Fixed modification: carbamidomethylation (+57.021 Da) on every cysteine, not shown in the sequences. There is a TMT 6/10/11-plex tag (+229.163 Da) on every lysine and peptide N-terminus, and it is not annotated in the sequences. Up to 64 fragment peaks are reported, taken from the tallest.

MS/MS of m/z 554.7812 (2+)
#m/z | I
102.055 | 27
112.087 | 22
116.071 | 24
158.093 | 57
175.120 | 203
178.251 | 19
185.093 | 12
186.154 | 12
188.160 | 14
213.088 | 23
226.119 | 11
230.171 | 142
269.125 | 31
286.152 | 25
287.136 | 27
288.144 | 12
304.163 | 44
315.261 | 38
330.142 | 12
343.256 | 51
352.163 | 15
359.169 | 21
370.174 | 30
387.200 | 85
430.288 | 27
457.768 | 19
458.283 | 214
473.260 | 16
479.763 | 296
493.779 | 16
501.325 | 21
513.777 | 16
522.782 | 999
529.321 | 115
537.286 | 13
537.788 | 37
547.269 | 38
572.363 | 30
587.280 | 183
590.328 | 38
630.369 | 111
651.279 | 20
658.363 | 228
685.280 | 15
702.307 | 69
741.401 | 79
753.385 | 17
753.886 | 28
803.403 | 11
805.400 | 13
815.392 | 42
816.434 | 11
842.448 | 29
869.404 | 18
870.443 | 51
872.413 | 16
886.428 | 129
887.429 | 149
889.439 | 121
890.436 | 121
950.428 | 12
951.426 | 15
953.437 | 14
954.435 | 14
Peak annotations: 175.12: y1+ | 304.16: y2+ | 651.28: y5+ | 343.26: b1+ | 458.28: b2+ | 529.32: b3+ | 658.36: b4+ | 805.40: b5+ | 158.09: y1-NH3+ | 286.15: y2-H2O+ | 287.14: y2-NH3+ | 387.20: y3-CH4SO+ | 587.28: y5-CH4SO+ | 702.31: y6-CH4SO+ | 741.40: b5-CH4SO+ | 870.44: b6-CH4SO+ | 315.26: a1+ | 430.29: a2+ | 501.33: a3+ | 630.37: a4+ | 522.78: precursor-CH4SO++ | 102.06: imm E | 112.09: imm R-NH3 | 230.17: cleaved tag
First choice: LDAEM[+15.9949]ER, 99%
PTMs: oxidation on M5
Theoretical neutral mass: 1107.5433 Da
Precursor error: +4.1 ppm
Bond coverage: 6 of 6
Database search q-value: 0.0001
Protein match: Geranylgeranyl pyrophosphate synthase-like protein (Dhaf_0098, B8FY62)
Organism: Desulfitobacterium hafniense
Precursor neutral mass: 1107.548 Da

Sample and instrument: Species of origin: Desulfitobacterium hafniense DCB-2. Conditions of this sample: strain: DCB-2; material: cells; extract: OFF-Gel peptide fraction; fraction: 01. Digestion protease: trypsin. Note that the data were acquired on Orbitrap Fusion Lumos with HCD fragmentation.